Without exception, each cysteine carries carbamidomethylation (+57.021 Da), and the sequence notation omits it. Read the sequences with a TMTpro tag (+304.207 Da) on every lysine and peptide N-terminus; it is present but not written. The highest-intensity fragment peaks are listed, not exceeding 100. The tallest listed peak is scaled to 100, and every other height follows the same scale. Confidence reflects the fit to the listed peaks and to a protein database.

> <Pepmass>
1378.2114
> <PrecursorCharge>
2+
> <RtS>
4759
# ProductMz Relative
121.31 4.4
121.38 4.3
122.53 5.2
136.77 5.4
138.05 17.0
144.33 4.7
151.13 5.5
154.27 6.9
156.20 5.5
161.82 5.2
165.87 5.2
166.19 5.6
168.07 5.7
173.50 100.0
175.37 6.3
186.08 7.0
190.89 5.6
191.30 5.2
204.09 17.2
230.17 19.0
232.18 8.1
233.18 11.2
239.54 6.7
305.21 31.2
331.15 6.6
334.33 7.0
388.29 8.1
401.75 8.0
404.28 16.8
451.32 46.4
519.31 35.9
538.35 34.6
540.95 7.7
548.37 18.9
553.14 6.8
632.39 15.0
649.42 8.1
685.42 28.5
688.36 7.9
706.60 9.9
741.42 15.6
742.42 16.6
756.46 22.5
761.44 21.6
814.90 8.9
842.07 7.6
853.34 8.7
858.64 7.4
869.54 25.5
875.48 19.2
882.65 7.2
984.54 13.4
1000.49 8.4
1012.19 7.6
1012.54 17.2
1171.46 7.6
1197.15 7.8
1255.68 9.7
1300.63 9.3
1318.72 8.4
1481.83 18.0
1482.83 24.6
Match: VDLENHCQSLQEELAFSK
Estimated confidence: near certain
Calculated mass: 2754.4144 Da
Intensity explained: 42%
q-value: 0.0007
Protein match: Lamin B2 (Lmnb2, D3ZLC1)
Protein positions: 202-219
Species: Rattus norvegicus
Stretches of unproven order: C7-Q8, S9-L10
Fragment matches:
cleaved tag: 305.21
b1: 404.28
y1: 451.32
b2: 519.31
y2: 538.35
b3: 632.39
y3: 685.42
y4: 756.46
b4: 761.44
b11^2: 814.90
y5: 869.54
b5: 875.48
a6: 984.54
b14^2: 1000.49
b6: 1012.54
y8: 1255.68
b8: 1300.63

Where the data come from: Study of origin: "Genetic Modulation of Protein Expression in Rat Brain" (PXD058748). Derived from Rattus norvegicus. Whole brain lysed in urea, Lys-C and trypsin digestion, 11-plex or 16-plex TMT labelling, offline basic reversed-phase fractionation, acidic LC-MS/MS on Orbitrap Fusion. Sample conditions: material: whole brain. Digestion was done with trypsin. Run on Orbitrap Fusion, fragmented with HCD.